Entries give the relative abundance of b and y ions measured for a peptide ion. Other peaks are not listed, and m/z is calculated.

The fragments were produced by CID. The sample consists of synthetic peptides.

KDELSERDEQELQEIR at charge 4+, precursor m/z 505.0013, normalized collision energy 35
175.119 2 y1
187.090 1 b3(2+)
209.126 1 y3(2+)
244.129 1 b2
273.156 4 y4(2+)
287.148 1 b5(2+)
288.203 6 y2
325.158 1 b8(3+)
329.698 9 y5(2+)
351.669 1 b6(2+)
368.172 1 b9(3+)
373.172 1 b3
394.219 1 y6(2+)
410.858 4 b10(3+)
417.246 23 y3
429.719 1 b7(2+)
439.225 1 y10(3+)
453.872 30 b11(3+)
458.248 1 y7(2+)
482.239 5 y11(3+)
486.256 3 b4
487.233 3 b8(2+)
491.567 35 b12(3+)
511.250 1 y12(3+)
522.770 1 y8(2+)
534.253 9 b13(3+)
545.304 72 y4
548.944 1 y13(3+)
551.754 4 b9(2+)
573.288 1 b5
580.283 1 y9(2+)
591.959 1 y14(3+)
614.962 1 b15(3+)
615.784 19 b10(2+)
630.301 1 y15(3+)
658.334 6 y10(2+)
658.388 6 y5
680.305 100 b11(2+)
702.330 1 b6
722.855 1 y11(2+)
736.847 22 b12(2+)
766.371 1 y12(2+)
787.431 1 y6
800.876 4 b13(2+)
822.913 1 y13(2+)
858.432 1 b7
865.397 2 b14(2+)
887.434 1 y14(2+)
915.489 1 y7
944.948 1 y15(2+)
973.458 1 b8
1102.501 1 b9
1230.560 1 b10

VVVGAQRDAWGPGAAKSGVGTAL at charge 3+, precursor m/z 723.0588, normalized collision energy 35
203.139 1 y2
298.213 4 b3
304.187 1 y3
355.234 2 b4
361.208 4 y4
402.235 1 y9(2+)
413.233 1 b8(2+)
426.271 4 b5
448.751 2 b9(2+)
460.277 3 y5
466.264 1 y11(2+)
517.298 4 y6
541.791 17 b10(2+)
543.301 51 y13(2+)
554.330 4 b6
570.301 26 b11(2+)
604.330 15 y7
618.828 15 b12(2+)
636.341 16 y14(2+)
647.339 16 b13(2+)
671.859 3 y15(2+)
682.857 74 b14(2+)
710.431 5 b7
729.373 1 y16(2+)
732.425 27 y8
782.423 18 b16(2+)
803.462 56 y9
807.423 9 y17(2+)
825.458 9 b8
825.939 9 b17(2+)
854.450 19 b18(2+)
871.453 16 y18(2+)
874.499 17 y10
896.495 25 b9
903.984 71 b19(2+)
906.971 11 y19(2+)
931.521 8 y11
932.495 18 b20(2+)
935.482 51 y20(2+)
983.019 100 b21(2+)
985.016 89 y21(2+)
1018.537 83 b22(2+)
1028.573 31 y12
1034.550 3 y22(2+)
1082.574 56 b10
1085.595 21 y13
1139.596 57 b11
1236.648 1 b12
1271.674 1 y14
1293.670 1 b13
1342.711 1 y15
1364.707 2 b14
1435.744 2 b15
1457.738 1 y16
1613.839 1 y17

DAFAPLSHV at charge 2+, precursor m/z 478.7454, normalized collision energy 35
187.071 12 b2
228.134 1 y4(2+)
255.145 1 y2
276.661 6 y5(2+)
312.179 1 y6(2+)
334.140 39 b3
342.177 2 y3
385.713 37 y7(2+)
405.177 65 b4
420.206 6 b8(2+)
421.232 1 y8(2+)
455.261 2 y4
502.230 1 b5
552.314 100 y5
615.314 1 b6
623.351 55 y6
702.346 1 b7
770.420 35 y7
839.405 2 b8
841.457 1 y8

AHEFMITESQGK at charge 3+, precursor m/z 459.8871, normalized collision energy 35
147.113 2 y1
204.134 5 y2
209.103 3 b2
210.116 1 y4(2+)
243.111 1 b4(2+)
274.637 3 y5(2+)
308.631 5 b5(2+)
325.161 98 y6(2+)
332.193 5 y3
338.146 1 b3
365.173 45 b6(2+)
381.703 23 y7(2+)
415.697 62 b7(2+)
419.225 34 y4
447.223 3 y8(2+)
480.218 20 b8(2+)
485.214 3 b4
520.758 1 y9(2+)
523.734 10 b9(2+)
548.267 46 y5
585.279 1 y10(2+)
587.763 9 b10(2+)
616.255 65 b5
616.274 65 b11(2+)
649.315 100 y6
653.808 1 y11(2+)
729.339 43 b6
762.399 4 y7
830.387 4 b7
959.429 1 b8

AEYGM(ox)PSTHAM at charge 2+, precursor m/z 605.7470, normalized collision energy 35
201.087 6 b2
221.095 1 y2
322.147 3 y6(2+)
358.154 4 y3
364.150 5 b3
395.665 3 y7(2+)
421.172 3 b4
424.175 2 y8(2+)
459.202 5 y4
505.707 100 y9(2+)
531.221 45 b10(2+)
546.234 3 y5
568.207 42 b5
570.228 6 y10(2+)
643.287 76 y6
665.260 1 b6
752.292 4 b7
790.322 8 y7
847.344 21 y8
853.340 2 b8
990.399 2 b9
1010.407 18 y9
1061.436 4 b10
1139.450 1 y10

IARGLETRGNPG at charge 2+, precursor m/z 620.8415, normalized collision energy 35
173.092 1 y2
185.128 2 b2
287.135 1 y3
301.156 1 y6(2+)
320.692 1 b6(2+)
341.230 20 b3
344.156 1 y4
371.216 1 b7(2+)
398.251 3 b4
422.220 1 y8(2+)
449.267 29 b8(2+)
450.730 1 y9(2+)
477.778 8 b9(2+)
500.258 4 y5
511.335 13 b5
528.781 16 y10(2+)
534.799 65 b10(2+)
564.299 8 y11(2+)
583.325 13 b11(2+)
601.305 100 y6
640.378 80 b6
730.348 13 y7
741.425 7 b7
843.432 9 y8
897.526 2 b8
900.453 64 y9
954.548 3 b9
1056.554 1 y10
1068.591 1 b10

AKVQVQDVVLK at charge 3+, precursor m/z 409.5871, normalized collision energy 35
147.113 6 y1
150.108 1 b3(2+)
180.136 1 y3(2+)
200.139 20 b2
214.137 2 b4(2+)
229.670 3 y4(2+)
260.197 8 y2
263.671 24 b5(2+)
287.184 3 y5(2+)
299.208 5 b3
327.700 51 b6(2+)
351.213 38 y6(2+)
359.265 38 y3
385.214 14 b7(2+)
400.747 30 y7(2+)
427.266 33 b4
434.748 10 b8(2+)
458.334 18 y4
464.777 4 y8(2+)
484.282 7 b9(2+)
514.311 61 y9(2+)
526.335 29 b5
540.824 6 b10(2+)
573.361 100 y5
578.358 10 y10(2+)
654.393 4 b6
701.419 34 y6
769.420 6 b7
800.488 5 y7
868.489 1 b8
928.546 1 y8
967.557 2 b9